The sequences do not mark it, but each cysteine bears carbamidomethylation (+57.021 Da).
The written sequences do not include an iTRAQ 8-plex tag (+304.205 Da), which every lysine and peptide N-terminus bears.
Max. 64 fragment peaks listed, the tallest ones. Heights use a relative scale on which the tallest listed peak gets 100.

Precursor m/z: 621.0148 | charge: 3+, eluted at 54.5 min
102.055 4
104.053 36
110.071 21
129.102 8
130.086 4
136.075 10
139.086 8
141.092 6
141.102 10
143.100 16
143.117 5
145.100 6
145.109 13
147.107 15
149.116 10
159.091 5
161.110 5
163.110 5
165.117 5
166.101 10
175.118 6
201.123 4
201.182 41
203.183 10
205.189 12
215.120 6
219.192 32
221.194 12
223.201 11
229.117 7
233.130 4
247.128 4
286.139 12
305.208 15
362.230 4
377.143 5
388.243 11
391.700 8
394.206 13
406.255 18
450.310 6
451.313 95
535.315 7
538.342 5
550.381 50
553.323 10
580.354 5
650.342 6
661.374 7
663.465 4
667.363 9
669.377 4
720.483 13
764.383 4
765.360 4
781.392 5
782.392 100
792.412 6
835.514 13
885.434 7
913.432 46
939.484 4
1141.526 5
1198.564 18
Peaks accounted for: {"immonium M": 104.05, "int. ID-CO": 201.12, "int. ID": 229.12, "int. IDG": 286.14, "intact tag": 305.21, "int. FND": 377.14, "b1": 406.26, "y1": 451.31, "b2-H2O": 535.32, "y2": 550.38, "b2": 553.32, "b3-NH3": 650.34, "y3": 663.47, "b3": 667.36, "y4": 720.48, "b4-H2O": 764.38, "b4-NH3": 765.36, "b4": 782.39, "y5": 835.51, "a5": 885.43, "b5": 913.43, "b7": 1141.53, "b8": 1198.56}
Best match: TFNDMIDGLVK
Probability: 99%
Formula: C69[13C]14H137N19[15N]2O24S; Mass error: -2.7 ppm; Bond coverage: 10 of 10; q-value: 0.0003; From protein: Bax2 (A0A0M3U1E0); Protein's organism: Ctenopharyngodon idella; Neutral mass: 1860.023 Da; Residues the ladder does not order: none

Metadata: Proteolytic enzyme: trypsin. The peptides were measured on Q Exactive.